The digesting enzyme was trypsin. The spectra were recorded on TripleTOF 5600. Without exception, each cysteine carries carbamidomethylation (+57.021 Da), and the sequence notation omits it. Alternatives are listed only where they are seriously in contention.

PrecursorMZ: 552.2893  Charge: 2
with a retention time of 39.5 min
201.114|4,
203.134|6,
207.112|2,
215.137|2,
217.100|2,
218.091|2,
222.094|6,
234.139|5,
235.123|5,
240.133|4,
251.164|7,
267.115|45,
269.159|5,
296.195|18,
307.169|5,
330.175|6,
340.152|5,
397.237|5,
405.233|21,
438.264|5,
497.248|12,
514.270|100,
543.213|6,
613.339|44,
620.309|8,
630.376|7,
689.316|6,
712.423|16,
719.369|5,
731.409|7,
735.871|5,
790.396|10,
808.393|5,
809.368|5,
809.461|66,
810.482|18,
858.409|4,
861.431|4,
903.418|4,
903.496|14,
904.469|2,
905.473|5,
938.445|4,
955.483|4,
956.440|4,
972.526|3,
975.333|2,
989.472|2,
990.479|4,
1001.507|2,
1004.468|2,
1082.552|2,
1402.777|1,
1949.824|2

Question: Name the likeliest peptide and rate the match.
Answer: MYPVVPGNAR
Probability: 0.99
Competing matches: none found

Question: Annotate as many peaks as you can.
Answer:
267.115,a(2)
296.195,int. PVV
307.169,y(6)²⁺
405.233,y(8)²⁺
497.248,y(5)-NH3
514.270,y(5)
613.339,y(6)
712.423,y(7)
809.461,y(8)
858.409,b(8)
955.483,y(9)-NH3
972.526,y(9)

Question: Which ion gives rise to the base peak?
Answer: Peak at m/z 514.270, assigned y(5): the last 5 residues (PGNAR), charge 1+.

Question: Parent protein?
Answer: Uncharacterized protein (GSONMT00013437001, A0A060WPW6), residues 389 to 398; number of other genes with the same peptide: 2.

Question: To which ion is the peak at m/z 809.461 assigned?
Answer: The peak at m/z 809.461 comes from y(8), that is, the last 8 residues (PVVPGNAR), charge 1+.